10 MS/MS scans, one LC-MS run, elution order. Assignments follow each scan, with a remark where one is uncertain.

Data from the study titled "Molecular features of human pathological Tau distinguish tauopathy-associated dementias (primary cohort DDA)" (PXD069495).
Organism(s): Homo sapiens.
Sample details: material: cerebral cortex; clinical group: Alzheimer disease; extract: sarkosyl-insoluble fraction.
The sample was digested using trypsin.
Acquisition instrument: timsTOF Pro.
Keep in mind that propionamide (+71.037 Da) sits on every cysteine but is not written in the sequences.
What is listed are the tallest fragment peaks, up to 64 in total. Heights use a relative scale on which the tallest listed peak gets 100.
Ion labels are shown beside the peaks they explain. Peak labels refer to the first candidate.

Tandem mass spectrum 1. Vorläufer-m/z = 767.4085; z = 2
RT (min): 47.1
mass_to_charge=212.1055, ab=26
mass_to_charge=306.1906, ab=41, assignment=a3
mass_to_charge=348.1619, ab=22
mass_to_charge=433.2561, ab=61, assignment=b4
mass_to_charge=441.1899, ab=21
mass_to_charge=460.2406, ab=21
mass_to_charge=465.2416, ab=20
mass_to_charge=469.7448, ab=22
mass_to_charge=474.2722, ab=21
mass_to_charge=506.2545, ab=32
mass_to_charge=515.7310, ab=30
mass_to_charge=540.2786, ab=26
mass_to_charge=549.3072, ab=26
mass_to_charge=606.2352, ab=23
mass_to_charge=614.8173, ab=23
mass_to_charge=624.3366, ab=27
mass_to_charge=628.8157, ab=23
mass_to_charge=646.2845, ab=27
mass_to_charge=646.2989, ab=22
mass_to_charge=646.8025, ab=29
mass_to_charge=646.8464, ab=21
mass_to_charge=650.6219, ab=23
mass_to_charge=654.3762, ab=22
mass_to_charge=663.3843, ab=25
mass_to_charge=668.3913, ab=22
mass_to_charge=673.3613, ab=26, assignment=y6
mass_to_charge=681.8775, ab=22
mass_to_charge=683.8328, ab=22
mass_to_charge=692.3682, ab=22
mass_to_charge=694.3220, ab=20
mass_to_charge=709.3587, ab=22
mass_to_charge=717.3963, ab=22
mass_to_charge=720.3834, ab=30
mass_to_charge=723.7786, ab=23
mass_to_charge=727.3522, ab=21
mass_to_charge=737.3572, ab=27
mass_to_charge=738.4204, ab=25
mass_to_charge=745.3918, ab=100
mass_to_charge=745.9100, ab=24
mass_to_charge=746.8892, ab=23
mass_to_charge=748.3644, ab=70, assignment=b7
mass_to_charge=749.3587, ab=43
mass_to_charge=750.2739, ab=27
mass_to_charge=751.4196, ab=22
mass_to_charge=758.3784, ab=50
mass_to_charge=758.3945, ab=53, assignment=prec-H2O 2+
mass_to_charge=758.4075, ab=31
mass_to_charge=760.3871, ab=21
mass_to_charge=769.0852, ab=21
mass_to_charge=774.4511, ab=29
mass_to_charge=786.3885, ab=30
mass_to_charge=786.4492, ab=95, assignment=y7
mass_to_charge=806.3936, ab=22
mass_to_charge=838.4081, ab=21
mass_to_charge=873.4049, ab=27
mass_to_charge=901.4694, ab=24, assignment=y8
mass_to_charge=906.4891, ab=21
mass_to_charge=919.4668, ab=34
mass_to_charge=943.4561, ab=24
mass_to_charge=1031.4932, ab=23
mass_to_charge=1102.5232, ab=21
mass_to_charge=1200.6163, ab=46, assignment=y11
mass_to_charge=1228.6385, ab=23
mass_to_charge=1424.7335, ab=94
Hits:
#1 HT(-18.01)LVEADIGIQAER (40%)

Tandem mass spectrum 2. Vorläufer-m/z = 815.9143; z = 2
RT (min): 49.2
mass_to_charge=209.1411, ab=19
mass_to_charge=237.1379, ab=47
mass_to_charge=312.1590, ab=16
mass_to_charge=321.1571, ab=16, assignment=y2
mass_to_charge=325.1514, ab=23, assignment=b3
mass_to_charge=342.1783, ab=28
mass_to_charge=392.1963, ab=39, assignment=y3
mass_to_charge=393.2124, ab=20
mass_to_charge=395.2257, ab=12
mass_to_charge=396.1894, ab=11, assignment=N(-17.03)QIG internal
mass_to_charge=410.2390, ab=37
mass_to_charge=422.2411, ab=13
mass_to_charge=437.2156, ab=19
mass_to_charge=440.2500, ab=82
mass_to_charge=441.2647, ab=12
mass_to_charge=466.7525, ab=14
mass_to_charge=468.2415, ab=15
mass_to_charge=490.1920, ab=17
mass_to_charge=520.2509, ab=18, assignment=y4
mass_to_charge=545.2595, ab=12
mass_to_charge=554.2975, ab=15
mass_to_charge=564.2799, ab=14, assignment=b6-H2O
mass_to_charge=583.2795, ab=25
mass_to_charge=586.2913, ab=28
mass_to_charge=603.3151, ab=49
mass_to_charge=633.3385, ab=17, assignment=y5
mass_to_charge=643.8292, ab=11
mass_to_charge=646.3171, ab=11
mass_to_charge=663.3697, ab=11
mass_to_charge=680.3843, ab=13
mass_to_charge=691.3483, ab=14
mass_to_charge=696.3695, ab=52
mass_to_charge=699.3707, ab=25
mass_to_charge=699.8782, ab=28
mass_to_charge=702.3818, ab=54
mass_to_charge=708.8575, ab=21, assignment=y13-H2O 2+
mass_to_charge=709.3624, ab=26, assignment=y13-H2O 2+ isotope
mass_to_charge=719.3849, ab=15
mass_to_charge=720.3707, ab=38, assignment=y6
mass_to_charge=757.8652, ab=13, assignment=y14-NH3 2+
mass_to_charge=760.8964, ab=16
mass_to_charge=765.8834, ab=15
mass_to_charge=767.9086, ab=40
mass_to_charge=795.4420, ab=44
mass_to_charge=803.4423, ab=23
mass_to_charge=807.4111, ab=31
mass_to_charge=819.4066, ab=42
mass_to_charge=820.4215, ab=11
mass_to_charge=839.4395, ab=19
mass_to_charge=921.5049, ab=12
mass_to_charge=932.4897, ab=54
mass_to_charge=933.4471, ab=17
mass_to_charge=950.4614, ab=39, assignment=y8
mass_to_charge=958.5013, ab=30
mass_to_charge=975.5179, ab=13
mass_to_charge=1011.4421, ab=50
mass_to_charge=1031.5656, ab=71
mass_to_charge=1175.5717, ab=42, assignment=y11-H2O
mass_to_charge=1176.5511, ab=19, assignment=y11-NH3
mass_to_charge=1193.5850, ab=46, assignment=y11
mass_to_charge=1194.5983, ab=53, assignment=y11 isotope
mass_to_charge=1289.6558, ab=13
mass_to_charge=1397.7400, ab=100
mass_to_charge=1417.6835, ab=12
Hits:
#1 VN(-17.03)QIGSVTESIQACK (15%)
#2 VNQ(-17.03)IGSVTESIQACK (10%)
#3 VNQ(-17.03)IGSVTESLQACK (10%)

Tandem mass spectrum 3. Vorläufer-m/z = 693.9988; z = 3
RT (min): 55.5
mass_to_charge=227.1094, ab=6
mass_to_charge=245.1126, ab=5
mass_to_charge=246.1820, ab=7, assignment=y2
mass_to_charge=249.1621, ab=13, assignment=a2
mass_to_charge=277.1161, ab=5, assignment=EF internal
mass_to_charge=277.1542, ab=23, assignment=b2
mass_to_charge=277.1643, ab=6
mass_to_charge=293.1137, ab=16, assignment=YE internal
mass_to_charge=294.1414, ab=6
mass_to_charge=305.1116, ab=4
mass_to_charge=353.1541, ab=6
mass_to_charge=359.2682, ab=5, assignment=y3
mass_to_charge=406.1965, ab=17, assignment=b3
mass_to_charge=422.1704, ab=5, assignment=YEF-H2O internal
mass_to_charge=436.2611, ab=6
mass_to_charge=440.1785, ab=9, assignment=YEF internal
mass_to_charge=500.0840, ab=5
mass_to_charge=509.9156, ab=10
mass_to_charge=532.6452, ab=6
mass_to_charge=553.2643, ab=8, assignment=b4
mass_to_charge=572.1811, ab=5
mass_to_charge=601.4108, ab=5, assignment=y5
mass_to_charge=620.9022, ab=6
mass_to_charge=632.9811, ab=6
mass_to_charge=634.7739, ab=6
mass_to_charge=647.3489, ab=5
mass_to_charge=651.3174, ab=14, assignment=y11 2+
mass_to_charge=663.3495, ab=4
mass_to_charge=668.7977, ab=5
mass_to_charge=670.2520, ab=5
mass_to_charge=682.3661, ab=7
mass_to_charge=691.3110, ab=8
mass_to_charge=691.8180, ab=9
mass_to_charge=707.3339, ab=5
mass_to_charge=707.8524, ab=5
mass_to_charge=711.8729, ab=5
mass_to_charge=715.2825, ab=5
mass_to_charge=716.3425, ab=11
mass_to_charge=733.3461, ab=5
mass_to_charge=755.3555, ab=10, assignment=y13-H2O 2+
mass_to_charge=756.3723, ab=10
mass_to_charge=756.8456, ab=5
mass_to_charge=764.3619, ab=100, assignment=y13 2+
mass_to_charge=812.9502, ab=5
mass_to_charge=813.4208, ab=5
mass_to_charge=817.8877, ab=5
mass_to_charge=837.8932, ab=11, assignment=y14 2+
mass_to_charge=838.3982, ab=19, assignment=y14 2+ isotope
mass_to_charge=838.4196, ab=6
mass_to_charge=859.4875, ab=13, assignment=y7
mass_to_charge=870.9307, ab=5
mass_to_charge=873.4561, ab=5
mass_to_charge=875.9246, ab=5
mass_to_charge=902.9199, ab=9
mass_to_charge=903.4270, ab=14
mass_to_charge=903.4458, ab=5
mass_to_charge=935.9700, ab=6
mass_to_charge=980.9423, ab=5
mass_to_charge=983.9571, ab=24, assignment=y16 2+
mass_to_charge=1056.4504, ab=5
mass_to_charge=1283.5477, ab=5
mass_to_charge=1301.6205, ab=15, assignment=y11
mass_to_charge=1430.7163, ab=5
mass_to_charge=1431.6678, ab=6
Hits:
#1 IYEFPET(-18.01)DDEEENKLVK (30%)
#2 IYEFPETD(-18.01)DEEENKLVK (20%)
#3 IYEFPETDD(-18.01)EEENKLVK (20%)
#4 IYEFPETDDE(-18.01)EENKLVK (15%)
Too few site-determining ions to place the modification firmly.

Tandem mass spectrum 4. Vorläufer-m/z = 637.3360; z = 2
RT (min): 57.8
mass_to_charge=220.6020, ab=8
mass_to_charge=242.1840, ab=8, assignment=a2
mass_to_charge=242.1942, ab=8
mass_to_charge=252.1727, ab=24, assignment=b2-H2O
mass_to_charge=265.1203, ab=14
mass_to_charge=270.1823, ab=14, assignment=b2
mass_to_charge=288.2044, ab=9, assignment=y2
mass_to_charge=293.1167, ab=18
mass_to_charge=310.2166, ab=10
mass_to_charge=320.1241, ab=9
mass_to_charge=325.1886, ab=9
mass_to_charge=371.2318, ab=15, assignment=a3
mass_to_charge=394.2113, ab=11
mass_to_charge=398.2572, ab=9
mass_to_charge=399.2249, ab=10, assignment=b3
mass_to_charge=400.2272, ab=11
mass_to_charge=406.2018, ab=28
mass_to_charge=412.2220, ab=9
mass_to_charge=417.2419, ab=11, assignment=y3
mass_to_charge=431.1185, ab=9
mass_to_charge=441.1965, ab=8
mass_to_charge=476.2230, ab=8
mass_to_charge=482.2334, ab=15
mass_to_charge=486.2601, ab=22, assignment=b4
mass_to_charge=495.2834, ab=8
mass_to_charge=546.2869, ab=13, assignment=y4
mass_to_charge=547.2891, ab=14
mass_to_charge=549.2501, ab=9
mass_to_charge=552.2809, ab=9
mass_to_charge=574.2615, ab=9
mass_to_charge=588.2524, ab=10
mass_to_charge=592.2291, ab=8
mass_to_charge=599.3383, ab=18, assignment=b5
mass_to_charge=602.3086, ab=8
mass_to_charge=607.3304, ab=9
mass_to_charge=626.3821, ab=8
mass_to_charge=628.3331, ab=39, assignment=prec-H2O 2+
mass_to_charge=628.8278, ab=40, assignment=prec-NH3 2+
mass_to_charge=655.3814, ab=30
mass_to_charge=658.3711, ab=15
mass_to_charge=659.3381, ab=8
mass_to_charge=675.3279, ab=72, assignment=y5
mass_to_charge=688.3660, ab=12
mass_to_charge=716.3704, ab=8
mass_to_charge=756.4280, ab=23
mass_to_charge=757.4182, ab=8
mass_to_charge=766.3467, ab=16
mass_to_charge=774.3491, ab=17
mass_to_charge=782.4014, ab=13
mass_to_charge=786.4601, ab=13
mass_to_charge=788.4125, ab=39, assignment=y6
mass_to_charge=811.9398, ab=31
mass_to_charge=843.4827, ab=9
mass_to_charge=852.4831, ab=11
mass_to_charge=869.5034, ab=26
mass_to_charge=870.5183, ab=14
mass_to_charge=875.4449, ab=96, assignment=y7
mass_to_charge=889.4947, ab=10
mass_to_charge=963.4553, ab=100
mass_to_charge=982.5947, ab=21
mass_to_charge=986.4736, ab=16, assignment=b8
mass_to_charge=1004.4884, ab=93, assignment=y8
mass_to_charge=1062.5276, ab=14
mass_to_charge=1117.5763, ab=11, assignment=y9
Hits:
#1 K(+27.99)IESLEEEIR (55%)
#2 (+27.99)-KIESLEEEIR (35%)
Too few site-determining ions to place the modification firmly.

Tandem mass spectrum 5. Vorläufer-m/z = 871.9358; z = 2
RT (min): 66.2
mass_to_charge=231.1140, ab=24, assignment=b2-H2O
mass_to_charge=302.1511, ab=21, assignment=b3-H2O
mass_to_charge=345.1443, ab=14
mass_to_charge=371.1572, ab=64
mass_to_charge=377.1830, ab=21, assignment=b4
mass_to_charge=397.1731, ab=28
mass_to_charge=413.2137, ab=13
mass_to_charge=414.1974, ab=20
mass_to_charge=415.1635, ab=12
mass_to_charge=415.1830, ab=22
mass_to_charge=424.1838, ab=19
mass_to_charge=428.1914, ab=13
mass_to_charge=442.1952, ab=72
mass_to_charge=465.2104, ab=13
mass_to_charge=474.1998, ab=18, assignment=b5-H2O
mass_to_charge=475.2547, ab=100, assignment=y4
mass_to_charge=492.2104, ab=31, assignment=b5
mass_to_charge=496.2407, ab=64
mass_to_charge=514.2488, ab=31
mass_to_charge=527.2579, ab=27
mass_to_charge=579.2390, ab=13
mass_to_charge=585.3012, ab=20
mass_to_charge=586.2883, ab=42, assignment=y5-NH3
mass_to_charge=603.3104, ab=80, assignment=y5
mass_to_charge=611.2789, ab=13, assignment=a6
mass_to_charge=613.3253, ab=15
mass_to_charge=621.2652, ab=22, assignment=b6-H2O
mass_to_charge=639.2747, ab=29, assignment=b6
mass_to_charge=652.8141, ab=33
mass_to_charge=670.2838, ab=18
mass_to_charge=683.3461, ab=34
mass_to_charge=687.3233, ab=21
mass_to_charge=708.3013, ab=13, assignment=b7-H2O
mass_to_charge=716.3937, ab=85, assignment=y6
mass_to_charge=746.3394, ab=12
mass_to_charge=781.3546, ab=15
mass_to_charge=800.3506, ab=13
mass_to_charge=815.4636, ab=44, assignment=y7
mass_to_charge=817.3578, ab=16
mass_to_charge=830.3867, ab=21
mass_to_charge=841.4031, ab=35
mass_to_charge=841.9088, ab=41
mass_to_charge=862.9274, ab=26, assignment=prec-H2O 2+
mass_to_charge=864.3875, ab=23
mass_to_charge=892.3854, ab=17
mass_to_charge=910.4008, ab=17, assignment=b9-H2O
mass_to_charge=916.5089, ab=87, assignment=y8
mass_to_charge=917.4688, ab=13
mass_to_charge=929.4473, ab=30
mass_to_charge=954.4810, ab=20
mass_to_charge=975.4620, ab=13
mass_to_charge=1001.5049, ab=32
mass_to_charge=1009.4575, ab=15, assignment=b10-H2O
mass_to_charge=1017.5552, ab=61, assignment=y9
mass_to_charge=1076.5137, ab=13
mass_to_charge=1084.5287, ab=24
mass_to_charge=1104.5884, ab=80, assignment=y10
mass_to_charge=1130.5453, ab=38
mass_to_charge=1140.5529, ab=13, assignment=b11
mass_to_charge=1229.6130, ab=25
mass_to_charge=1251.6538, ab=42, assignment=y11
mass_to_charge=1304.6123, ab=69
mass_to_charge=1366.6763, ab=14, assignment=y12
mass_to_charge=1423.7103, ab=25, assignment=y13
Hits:
#1 FTAGDFSTTVIQNVN(+0.98)K (75%)
#2 FTAGDFSTTVIQN(+0.98)VNK (25%)
Too few site-determining ions to place the modification firmly.

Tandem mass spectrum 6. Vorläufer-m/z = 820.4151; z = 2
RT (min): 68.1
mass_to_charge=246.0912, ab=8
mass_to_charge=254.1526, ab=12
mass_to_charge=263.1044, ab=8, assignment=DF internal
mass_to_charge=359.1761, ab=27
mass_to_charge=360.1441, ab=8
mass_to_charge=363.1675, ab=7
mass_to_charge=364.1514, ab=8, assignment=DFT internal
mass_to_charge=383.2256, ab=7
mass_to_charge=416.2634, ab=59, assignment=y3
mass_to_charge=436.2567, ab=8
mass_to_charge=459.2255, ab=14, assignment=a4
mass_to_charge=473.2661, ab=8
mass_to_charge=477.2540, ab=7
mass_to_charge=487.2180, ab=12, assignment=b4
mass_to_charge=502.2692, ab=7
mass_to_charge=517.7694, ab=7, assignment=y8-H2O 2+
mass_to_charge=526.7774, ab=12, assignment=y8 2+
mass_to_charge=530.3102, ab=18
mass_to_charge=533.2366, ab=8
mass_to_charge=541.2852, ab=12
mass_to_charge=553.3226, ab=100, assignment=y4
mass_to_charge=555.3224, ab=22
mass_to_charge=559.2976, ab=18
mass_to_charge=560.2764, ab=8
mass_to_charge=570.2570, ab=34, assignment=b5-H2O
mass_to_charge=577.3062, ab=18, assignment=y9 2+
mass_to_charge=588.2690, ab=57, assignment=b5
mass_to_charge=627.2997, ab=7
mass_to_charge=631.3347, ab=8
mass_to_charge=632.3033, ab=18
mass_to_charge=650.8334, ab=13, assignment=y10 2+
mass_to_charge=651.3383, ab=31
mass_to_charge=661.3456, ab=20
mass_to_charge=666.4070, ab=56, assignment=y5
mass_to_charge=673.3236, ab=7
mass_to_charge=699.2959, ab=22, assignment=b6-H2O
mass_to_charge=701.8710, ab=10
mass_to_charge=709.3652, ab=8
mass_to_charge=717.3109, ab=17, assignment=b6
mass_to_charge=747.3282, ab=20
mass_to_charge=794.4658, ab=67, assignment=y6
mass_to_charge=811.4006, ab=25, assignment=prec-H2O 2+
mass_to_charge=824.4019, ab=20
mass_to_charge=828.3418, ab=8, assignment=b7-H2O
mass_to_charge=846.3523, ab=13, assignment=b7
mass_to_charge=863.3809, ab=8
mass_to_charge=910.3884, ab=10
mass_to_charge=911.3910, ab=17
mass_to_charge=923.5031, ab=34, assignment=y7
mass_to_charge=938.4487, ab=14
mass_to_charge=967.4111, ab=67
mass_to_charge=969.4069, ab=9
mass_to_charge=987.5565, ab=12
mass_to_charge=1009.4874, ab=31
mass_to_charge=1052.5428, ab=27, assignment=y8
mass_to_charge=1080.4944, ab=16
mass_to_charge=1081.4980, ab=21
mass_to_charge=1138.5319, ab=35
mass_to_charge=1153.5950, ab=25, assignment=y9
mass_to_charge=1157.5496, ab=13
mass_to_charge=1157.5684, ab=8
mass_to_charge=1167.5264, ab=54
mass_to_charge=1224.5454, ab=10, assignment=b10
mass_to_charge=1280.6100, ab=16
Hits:
#1 (-18.01)-ELDFTEEQIHQIR (70%)

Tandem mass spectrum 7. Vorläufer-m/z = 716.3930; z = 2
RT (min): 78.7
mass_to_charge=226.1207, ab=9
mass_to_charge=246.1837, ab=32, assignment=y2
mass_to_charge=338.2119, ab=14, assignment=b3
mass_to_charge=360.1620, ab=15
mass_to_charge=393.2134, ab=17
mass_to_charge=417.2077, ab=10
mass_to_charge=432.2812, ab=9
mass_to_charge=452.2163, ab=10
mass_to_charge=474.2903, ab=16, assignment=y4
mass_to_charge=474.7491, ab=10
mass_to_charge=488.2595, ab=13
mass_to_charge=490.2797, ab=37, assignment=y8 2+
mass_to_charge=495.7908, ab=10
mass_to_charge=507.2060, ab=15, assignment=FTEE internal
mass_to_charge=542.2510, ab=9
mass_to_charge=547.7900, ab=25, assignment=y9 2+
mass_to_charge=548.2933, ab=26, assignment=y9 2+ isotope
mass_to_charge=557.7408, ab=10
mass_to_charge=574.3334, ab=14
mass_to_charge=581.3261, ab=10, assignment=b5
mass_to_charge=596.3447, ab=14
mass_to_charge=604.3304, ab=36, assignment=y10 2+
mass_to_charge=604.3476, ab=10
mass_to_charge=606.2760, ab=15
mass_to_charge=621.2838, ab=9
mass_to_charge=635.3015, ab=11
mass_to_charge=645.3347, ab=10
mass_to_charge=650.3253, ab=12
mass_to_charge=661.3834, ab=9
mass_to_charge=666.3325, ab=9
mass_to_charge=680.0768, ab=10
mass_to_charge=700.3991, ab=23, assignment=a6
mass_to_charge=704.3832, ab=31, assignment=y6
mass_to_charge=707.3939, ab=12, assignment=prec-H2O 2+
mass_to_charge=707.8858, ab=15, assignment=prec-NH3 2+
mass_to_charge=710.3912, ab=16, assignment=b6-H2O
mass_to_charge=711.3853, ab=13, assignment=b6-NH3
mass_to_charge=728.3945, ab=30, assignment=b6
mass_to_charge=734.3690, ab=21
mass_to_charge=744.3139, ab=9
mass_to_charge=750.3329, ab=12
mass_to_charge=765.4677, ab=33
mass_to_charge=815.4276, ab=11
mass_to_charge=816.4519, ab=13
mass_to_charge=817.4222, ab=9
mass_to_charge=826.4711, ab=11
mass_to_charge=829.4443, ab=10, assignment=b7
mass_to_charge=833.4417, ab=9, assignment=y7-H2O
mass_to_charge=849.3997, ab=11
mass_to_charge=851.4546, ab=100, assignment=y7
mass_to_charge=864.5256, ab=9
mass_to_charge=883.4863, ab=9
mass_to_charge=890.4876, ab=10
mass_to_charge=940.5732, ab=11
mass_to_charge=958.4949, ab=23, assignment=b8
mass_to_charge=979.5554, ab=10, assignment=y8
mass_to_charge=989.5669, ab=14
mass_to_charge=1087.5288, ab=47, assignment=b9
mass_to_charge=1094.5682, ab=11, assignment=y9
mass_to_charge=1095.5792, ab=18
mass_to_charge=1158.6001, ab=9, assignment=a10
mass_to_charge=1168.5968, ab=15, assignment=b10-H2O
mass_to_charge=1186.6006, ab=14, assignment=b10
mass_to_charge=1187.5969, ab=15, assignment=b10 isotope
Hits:
#1 (-18.01)-EILDKFTEEVVK (75%)

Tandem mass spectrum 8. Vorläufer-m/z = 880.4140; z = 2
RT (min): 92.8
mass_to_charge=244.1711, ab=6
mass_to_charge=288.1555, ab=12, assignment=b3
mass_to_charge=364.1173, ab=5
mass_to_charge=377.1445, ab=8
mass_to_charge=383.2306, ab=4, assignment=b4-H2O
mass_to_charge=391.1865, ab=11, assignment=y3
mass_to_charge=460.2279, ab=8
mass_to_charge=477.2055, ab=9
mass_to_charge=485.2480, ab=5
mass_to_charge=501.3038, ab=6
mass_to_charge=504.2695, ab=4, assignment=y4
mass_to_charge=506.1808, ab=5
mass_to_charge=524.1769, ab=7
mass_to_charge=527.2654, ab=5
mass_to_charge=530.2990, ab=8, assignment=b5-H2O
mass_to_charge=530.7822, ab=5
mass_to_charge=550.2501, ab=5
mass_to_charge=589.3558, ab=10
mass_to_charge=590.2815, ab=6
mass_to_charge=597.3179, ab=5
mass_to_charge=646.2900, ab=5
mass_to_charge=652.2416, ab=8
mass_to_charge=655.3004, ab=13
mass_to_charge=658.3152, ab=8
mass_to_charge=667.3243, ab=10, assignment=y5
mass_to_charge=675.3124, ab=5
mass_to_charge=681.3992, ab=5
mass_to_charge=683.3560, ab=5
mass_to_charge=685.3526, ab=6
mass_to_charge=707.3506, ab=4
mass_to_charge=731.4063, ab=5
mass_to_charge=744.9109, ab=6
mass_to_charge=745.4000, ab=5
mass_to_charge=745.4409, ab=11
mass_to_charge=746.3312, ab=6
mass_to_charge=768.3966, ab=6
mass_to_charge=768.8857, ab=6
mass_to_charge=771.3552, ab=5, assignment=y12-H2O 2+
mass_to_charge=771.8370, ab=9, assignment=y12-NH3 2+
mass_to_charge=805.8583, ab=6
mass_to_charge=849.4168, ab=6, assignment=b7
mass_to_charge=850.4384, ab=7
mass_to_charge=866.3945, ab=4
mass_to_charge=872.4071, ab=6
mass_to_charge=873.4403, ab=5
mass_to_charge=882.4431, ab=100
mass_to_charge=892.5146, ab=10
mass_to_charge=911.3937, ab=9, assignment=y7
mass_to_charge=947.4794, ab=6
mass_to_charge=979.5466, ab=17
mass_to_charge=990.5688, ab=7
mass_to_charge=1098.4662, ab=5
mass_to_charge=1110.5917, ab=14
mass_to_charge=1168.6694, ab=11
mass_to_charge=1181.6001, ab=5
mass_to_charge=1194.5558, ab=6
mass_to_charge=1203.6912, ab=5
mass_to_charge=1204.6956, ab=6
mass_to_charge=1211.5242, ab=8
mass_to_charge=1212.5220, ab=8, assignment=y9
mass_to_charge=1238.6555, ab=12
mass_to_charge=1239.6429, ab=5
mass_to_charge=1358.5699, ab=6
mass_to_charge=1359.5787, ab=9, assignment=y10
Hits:
#1 TVSIFN(+0.98)WDEYIEDK (50%)

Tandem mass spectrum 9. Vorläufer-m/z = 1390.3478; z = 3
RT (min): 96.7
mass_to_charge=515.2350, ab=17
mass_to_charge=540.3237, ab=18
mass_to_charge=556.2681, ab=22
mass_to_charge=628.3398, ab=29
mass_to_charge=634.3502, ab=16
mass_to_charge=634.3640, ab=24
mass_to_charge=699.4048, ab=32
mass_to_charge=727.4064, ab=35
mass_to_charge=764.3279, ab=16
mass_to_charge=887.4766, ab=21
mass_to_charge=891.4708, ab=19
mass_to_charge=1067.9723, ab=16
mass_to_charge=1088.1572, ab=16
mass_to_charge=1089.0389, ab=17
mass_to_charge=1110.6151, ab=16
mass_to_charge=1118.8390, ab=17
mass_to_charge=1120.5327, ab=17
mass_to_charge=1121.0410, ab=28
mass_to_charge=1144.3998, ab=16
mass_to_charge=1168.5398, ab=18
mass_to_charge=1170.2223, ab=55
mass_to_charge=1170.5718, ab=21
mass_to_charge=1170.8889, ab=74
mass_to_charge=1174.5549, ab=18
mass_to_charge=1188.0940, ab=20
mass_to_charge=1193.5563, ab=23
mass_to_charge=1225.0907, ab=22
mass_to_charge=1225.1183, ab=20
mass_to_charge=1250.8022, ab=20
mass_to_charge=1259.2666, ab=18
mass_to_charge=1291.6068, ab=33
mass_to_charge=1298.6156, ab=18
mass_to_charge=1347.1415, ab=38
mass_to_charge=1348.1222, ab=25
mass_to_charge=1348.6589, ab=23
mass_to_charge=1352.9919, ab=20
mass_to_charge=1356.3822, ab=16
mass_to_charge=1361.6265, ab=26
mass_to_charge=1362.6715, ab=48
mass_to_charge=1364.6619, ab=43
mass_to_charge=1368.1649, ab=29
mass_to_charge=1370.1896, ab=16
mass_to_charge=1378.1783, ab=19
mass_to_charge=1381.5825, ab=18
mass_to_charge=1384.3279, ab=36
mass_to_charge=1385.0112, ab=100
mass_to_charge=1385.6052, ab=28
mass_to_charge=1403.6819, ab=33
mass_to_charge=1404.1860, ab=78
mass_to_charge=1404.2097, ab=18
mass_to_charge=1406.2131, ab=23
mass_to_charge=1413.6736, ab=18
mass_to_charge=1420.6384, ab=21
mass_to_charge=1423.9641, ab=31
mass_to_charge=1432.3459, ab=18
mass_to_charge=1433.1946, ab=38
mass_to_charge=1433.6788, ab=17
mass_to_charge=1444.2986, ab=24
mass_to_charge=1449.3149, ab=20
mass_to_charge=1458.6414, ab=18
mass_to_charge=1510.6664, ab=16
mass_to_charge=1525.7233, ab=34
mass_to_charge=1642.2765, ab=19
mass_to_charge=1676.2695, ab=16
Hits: no reliable match

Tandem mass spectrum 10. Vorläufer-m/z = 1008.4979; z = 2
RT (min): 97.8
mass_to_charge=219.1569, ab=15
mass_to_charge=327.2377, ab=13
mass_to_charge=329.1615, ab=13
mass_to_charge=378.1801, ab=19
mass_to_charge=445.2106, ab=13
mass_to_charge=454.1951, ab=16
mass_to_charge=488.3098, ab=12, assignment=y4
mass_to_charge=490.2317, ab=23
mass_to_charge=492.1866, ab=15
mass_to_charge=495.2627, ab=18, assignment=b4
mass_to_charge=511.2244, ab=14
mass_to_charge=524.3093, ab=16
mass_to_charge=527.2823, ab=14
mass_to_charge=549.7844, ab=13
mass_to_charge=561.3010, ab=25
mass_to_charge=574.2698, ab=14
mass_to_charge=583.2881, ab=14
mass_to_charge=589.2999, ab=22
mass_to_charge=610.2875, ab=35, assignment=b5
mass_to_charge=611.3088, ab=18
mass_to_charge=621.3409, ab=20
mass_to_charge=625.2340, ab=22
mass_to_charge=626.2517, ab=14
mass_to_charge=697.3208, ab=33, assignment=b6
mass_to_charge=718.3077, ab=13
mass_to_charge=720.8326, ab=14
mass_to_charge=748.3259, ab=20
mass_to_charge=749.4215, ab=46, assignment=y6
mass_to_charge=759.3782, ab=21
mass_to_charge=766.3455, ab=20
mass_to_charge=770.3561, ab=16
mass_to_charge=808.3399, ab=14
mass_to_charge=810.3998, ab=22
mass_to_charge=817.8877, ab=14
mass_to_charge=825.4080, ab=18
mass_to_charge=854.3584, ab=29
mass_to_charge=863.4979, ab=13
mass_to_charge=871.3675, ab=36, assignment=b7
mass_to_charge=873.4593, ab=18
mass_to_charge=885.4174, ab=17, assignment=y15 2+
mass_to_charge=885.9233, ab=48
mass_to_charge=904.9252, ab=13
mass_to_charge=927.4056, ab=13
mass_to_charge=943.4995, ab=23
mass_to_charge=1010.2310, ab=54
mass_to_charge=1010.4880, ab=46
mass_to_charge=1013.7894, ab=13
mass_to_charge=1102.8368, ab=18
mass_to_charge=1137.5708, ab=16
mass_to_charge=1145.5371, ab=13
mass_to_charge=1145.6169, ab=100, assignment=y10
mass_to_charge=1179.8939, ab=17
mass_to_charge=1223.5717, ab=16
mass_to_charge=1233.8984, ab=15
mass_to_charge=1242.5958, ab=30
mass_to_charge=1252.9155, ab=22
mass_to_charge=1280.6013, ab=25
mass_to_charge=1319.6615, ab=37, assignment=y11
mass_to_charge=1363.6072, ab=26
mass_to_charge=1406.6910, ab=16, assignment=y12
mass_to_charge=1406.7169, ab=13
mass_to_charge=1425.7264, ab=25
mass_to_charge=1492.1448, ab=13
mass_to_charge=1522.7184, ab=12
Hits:
#1 VFFTDSCPDALFNELVK (80%)